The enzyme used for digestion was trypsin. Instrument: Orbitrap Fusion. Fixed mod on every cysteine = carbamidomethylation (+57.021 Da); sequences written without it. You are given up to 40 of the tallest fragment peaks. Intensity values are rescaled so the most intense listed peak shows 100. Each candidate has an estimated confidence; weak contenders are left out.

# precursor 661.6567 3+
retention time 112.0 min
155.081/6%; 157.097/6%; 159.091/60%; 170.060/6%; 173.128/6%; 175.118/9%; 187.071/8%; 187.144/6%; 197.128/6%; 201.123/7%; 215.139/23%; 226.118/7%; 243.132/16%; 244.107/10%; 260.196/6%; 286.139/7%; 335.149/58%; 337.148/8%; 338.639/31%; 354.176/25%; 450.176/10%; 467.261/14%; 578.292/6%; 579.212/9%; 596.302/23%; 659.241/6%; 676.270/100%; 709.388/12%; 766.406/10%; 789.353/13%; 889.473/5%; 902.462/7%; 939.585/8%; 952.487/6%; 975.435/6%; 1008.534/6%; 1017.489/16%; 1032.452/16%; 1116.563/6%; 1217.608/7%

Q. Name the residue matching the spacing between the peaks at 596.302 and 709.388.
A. Here the gap is 113.086, a match for leucine or isoleucine (L/I) with its residue mass of 113.084.

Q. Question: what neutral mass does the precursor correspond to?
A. 1981.948 Da. Working: subtract the proton mass 1.00728 from the m/z, then multiply by 3.

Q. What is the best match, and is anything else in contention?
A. LEPGAQIEIGWLPEDCR, confident

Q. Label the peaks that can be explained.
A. int(PG) at 155.081, imm. W at 159.091, y1 at 175.118, a2 at 215.139, int(PGA) at 226.118, b2 at 243.132, int(GW) at 244.107, y2 at 335.149, y5²⁺ at 338.639, int(PGAQ) at 354.176, y3 at 450.176, int(PGAQI) at 467.261, b6-H2O at 578.292, y4 at 579.212, b6 at 596.302, y5-NH3 at 659.241, y5 at 676.270, b7 at 709.388, y6 at 789.353, y7 at 975.435, b10 at 1008.534, y8 at 1032.452

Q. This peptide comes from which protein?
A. Spermidine/putrescine import ATP-binding protein PotA (potA, Q5LMU0, Ruegeria pomeroyi), residues 352 to 368.

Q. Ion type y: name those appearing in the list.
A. y1, y2, y3, y4, y5, y6, y7 and y8.

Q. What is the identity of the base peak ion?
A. The m/z 676.270 peak is y5, meaning the last 5 residues (PEDCR), charge 1+.

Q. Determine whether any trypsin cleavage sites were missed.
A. There are none.